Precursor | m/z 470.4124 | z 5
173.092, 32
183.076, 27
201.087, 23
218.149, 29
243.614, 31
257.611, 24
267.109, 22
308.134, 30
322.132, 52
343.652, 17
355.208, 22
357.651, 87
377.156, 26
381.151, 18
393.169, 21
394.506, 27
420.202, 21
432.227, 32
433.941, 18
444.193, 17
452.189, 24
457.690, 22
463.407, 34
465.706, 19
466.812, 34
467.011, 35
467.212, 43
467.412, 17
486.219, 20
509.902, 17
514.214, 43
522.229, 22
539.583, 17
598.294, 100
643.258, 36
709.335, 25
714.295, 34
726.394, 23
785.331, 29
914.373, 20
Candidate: EAGHHEAAEASHEEHKGGEHAK
Confidence: strong, 90%
Not ruled out: -
Error: -3.0 ppm
Explained intensity: 75%
Protein: Quinol:cytochrome C oxidoreductase (Fjoh_1639, A5FJE2)
Species: Flavobacterium johnsoniae
Ion assignments:
  173.092 a2
  183.076 b2-H2O
  201.087 b2
  218.149 y2
  257.611 b5-H2O^2
  267.109 internal HE
  322.132 b6-H2O^2
  355.208 y3
  357.651 b7-H2O^2
  377.156 b4-H2O
  381.151 internal GGEH
  393.169 b8-H2O^2
  420.202 y11^3
  432.227 y8^2
  457.690 b9-H2O^2
  466.812 precursor-H2O^5
  467.011 precursor-NH3^5
  467.212 precursor-NH3^5 isotope
  467.412 precursor-NH3^5 2nd isotope
  514.214 b5-H2O
  539.583 y15^3
  598.294 y6
  643.258 b6-H2O
  714.295 b7-H2O
  726.394 y7
  785.331 b8-H2O
  914.373 b9-H2O

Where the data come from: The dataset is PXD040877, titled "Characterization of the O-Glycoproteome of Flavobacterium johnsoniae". Organism: Flavobacterium johnsoniae UW101. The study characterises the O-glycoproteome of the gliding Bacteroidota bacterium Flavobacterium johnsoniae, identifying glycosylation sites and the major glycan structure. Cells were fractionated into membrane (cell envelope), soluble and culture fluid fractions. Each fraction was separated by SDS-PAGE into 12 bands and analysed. Sample details: strain: UW101; extract: SDS-PAGE gel bands, trypsin digest. Digest: trypsin. Analysis was carried out on Orbitrap Fusion Lumos.